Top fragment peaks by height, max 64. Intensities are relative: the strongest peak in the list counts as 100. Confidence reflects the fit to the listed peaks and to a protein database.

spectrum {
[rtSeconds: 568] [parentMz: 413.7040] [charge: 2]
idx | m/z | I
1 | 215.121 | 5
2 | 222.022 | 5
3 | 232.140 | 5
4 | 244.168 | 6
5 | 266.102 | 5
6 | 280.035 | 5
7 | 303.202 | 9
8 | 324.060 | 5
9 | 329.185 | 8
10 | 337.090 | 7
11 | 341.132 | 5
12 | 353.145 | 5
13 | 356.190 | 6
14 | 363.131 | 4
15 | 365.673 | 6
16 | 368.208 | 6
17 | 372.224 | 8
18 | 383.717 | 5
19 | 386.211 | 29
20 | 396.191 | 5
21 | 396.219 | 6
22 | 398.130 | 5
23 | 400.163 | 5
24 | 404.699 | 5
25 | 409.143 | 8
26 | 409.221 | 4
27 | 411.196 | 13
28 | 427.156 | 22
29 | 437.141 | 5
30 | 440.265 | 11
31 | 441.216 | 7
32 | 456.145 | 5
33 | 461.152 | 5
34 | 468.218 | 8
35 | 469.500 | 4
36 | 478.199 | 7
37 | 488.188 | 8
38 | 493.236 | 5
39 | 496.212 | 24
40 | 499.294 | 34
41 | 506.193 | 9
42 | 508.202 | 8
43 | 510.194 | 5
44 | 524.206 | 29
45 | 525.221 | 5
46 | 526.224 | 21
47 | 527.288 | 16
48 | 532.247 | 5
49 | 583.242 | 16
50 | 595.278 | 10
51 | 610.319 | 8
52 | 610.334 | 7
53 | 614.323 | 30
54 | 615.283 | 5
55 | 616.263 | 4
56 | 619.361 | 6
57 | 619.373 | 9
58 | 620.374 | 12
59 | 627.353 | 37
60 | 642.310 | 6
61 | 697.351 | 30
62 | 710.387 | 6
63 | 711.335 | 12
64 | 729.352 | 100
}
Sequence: PDSSHVGK - 0.90
Mods: none | Monoisotopic mass: 825.3981 Da | Error: -5.6 ppm | Cleavages seen: 5 of 7 | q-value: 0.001 | Protein match: Dystroglycan 1 (DAG1, Q14118) | Location: 565-572 | Cleavage: one end was not made by the enzyme | Residues whose order the peaks leave open: V6-K8
Matched peaks: y(3) = 303.202, precursor-H2O^2+ = 404.699, int. SSHV = 411.196, int. DSSH = 427.156, y(4) = 440.265, a(5) = 496.212, b(5)-H2O = 506.193, b(5) = 524.206, y(5) = 527.288, y(6) = 614.323, y(7)-H2O = 711.335, y(7) = 729.352

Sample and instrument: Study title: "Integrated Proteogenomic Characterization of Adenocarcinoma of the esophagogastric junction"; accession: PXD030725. The origin of the sample is Homo sapiens. The protease here was trypsin. Data acquired on autoflex.